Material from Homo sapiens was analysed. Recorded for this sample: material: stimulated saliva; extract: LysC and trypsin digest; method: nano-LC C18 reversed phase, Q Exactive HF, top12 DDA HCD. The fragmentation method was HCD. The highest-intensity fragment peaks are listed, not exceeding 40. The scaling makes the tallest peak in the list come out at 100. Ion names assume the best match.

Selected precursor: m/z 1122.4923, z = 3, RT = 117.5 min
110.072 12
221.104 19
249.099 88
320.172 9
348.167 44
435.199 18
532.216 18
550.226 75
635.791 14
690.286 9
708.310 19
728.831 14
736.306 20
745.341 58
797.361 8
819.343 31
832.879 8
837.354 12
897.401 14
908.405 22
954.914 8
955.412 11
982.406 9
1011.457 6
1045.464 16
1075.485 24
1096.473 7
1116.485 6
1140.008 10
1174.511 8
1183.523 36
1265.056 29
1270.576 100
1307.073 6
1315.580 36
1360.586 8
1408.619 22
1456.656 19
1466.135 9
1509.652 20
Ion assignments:
745.34 → y7
908.41 → y8 +Y
1045.46 → y9 +H
1270.58 → y11 +PQ
635.79 → y11 2+
1456.66 → y12 +W
728.83 → y12 2+
797.36 → y13 2+ +H
832.88 → y14 2+ +A
897.40 → y15 2+ +E
954.91 → y16 2+ +D
1011.46 → y17 2+ +L
1075.49 → y19 2+ +GA
1140.01 → y20 2+ +E
1183.52 → y21 2+ +S
1265.06 → y22 2+ +Y
1315.58 → y23 2+ +T
1408.62 → y24 2+ +W
1466.14 → y25 2+ +D
1509.65 → y26 2+ +S
249.10 → b2 +[Gln->pyro-Glu]-QH
348.17 → b3 +V
435.20 → b4 +S
550.23 → b5 +D
736.31 → b6 +W
837.35 → b7 +T
955.41 → b17 2+
1174.51 → y21-H2O 2+
1307.07 → y23-NH3 2+
532.22 → b5-H2O
819.34 → b7-H2O
982.41 → b8-H2O
221.10 → a2
320.17 → a3
708.31 → a6
1116.49 → precursor-H2O 3+
110.07 → immonium H
Suggested sequence: [Gln->pyro-Glu]-QHVSDWTYSEGALDEAHWPQHYPAC[Carbamidomethyl]GGQR - 99%
PTMs: cyclisation to pyroglutamate on the N-terminus and carbamidomethylation on C25 | Molecular formula: C148H201N43O47S | Calculated mass: 3364.4381 Da | Precursor mass error: +5.0 ppm | Explained intensity: 97% | Protein: Carbonic anhydrase 6 (CA6, P23280) | Location: 18-46